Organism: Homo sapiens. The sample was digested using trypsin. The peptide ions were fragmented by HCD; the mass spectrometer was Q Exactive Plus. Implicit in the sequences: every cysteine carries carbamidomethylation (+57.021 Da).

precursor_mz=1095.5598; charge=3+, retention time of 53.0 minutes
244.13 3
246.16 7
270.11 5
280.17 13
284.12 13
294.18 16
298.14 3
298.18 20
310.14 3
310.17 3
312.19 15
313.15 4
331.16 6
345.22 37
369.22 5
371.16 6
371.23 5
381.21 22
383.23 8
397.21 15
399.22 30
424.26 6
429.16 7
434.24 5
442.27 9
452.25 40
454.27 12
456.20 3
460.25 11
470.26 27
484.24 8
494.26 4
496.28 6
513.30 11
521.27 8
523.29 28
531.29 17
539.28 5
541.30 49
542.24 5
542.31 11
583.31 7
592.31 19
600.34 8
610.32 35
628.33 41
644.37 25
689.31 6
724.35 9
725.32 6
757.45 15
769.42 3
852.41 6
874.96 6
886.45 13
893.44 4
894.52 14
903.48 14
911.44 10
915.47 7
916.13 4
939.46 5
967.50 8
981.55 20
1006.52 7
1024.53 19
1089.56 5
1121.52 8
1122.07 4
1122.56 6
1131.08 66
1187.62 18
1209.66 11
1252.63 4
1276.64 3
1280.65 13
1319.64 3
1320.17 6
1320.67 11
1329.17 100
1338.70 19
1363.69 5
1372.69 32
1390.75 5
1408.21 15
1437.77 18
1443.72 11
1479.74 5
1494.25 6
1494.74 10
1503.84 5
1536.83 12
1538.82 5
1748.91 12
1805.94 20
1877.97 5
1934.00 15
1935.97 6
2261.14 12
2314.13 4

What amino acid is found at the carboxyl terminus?
R, arginine.

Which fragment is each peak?
y2+ 246.16
y3+ 345.22
y4+ 460.25
y5+ 531.29
y6+ 644.37
y7+ 757.45
y8+ 894.52
y9+ 981.55
y11+ 1209.66
y12+ 1338.70
y13+ 1437.77
y14+ 1536.83
y16+ 1748.91
y16++ 874.96
y17+ 1805.94
y17++ 903.48
y19+ 1934.00
y19++ 967.50
y22+ 2261.14
y22++ 1131.08
y23++ 1187.62
y25++ 1280.65
y26++ 1329.17
y27++ 1372.69
y28++ 1408.21
y29++ 1443.72
y30++ 1494.25
b3+ 298.18
b4+ 399.22
b5+ 470.26
b6+ 541.30
b7+ 628.33
b10+ 911.44
b11+ 1024.53
b16+ 1479.74
y22-H2O++ 1122.07
y22-NH3++ 1122.56
y26-H2O++ 1320.17
y27-H2O++ 1363.69
b3-H2O+ 280.17
b4-H2O+ 381.21
b5-H2O+ 452.25
b6-H2O+ 523.29
b7-H2O+ 610.32
b10-H2O+ 893.44
b11-H2O+ 1006.52
a4+ 371.23
a5+ 442.27
a6+ 513.30
prec-H2O+++ 1089.56
int(TAA) 244.13
int(GPD) 270.11
int(PGE) 284.12
int(PLT-H2O) 294.18
int(PLT) 312.19
int(ASPG) 313.15
int(TAAS) 331.16
int(SPGE) 371.16
int(PLTA) 383.23
int(PGEL) 397.21
int(PLTAA) 454.27
int(PGELP) 494.26
y26-H2O++ iso1 1320.67

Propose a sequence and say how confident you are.
SPLTAASPGELPTEGAGPDVVEDISHLLADVAR (prob. 99%)

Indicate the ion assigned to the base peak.
m/z 1329.17 is labelled y26++, which refers to the last 26 residues (PGELPTEGAGPDVVEDISHLLADVAR), charge 2+.

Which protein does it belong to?
Rho GTPase-activating protein 45 (ARHGAP45, Q92619), residues 93 to 125.

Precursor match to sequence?
+0.1 ppm, based on a calculated m/z of 1095.5597.